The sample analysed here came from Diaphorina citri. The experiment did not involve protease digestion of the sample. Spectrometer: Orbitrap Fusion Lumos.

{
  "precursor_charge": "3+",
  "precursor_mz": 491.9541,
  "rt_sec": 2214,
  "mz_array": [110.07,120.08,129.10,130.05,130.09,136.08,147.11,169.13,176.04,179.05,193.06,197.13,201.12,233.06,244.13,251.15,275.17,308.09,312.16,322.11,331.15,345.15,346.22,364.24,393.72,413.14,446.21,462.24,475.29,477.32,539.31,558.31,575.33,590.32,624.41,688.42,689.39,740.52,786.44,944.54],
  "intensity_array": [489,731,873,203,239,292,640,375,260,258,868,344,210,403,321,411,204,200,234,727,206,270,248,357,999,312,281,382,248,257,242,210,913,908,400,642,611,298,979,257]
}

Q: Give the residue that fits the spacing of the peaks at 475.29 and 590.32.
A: It works out to 115.03, which fits aspartate (D) (residue mass 115.03).

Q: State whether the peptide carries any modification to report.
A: No.

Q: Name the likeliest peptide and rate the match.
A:
  NPHLLLPVDSIQK (0.99)

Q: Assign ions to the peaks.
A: imm(H) at 110.07; y_1-H2O at 129.10; y_1-NH3 at 130.09; y_1 at 147.11; internal-PV-CO at 169.13; internal-PV at 197.13; internal-SI at 201.12; internal-HL at 251.15; y_2 at 275.17; internal-PVD at 312.16; b_3-H2O at 331.15; internal-HLL at 364.24; y_7²⁺ at 393.72; b_4 at 462.24; y_4 at 475.29; internal-HLLL at 477.32; b_5-NH3 at 558.31; b_5 at 575.33; y_5 at 590.32; b_6 at 688.42; y_6 at 689.39; y_7 at 786.44

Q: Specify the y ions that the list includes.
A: y1, y2, y4, y5, y6 and y7.

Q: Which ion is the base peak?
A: That's y_7²⁺ at m/z 393.72, in other words the last 7 residues (PVDSIQK), charge 2+.